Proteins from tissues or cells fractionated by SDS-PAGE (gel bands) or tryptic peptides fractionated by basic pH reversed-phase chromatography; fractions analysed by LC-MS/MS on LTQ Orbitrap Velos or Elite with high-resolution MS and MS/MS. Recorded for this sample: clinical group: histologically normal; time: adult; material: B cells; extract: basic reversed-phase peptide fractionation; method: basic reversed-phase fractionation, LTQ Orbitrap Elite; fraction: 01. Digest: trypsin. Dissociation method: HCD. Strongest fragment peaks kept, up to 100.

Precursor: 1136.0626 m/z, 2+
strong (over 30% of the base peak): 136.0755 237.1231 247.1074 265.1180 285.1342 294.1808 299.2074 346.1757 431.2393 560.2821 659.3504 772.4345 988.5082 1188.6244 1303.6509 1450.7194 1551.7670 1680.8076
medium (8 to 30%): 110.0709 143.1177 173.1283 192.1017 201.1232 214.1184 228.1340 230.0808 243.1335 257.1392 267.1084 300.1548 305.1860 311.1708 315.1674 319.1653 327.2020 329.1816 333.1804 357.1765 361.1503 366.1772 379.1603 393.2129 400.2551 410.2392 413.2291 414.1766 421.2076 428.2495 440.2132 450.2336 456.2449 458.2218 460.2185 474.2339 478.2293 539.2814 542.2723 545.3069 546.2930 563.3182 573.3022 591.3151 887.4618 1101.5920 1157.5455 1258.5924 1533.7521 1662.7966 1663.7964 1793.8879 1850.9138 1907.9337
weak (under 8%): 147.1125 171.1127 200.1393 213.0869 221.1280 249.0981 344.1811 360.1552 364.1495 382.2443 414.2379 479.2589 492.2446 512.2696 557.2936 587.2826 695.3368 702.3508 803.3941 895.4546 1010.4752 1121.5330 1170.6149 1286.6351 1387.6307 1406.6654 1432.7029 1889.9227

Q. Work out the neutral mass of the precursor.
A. Multiplying (m/z − 1.00728) by 2 gives a neutral mass of 2270.111 Da.

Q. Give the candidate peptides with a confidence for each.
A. {"YTVGGLETFDSLTDLVEHFK": "99%"}

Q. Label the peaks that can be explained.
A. 110.0709 (imm. H) | 136.0755 (imm. Y) | 143.1177 (GL-CO internal) | 147.1125 (y1) | 171.1127 (GL internal) | 173.1283 (TV-CO internal) | 201.1232 (TV internal) | 214.1184 (VGG internal) | 228.1340 (GGL internal) | 237.1231 (a2) | 243.1335 (LE internal) | 247.1074 (b2-H2O) | 249.0981 (EH-H2O internal) | 257.1392 (HF-CO internal) | 265.1180 (b2) | 267.1084 (EH internal) | 285.1342 (HF internal) | 294.1808 (y2) | 300.1548 (GLE internal) | 315.1674 (TVGG internal) | 327.2020 (VGGL internal) | 344.1811 (LET internal) | 346.1757 (b3-H2O) | 357.1765 (GGLE internal) | 364.1495 (TFD internal) | 366.1772 (VEH internal) | 393.2129 (a4) | 413.2291 (y3-H2O) | 414.1766 (EHF internal) | 421.2076 (b4) | 431.2393 (y3) | 450.2336 (a5) | 460.2185 (b5-H2O) | 478.2293 (b5) | 479.2589 (LVEH internal) | 542.2723 (y4-H2O) | 560.2821 (y4) | 563.3182 (a6) | 573.3022 (b6-H2O) | 591.3151 (b6) | 659.3504 (y5) | 702.3508 (b7-H2O) | 772.4345 (y6) | 803.3941 (b8-H2O) | 887.4618 (y7) | 988.5082 (y8) | 1101.5920 (y9) | 1170.6149 (y10-H2O) | 1188.6244 (y10) | 1286.6351 (y11-NH3) | 1303.6509 (y11) | 1432.7029 (y12-H2O) | 1450.7194 (y12) | 1533.7521 (y13-H2O) | 1551.7670 (y13) | 1662.7966 (y14-H2O) | 1663.7964 (y14-NH3) | 1680.8076 (y14) | 1793.8879 (y15) | 1850.9138 (y16) | 1889.9227 (y17-H2O) | 1907.9337 (y17)

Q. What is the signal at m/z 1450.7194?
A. m/z: 1450.7194 | Ion: y12 | Description: the last 12 residues (FDSLTDLVEHFK), charge 1+

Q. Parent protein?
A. Tyrosine-protein phosphatase non-receptor type 6 (PTPN6, P29350), residues 176 to 195.

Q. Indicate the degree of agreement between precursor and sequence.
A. From the calculated m/z, 1136.0626, an error of 0.0 ppm follows.

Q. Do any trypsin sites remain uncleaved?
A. No.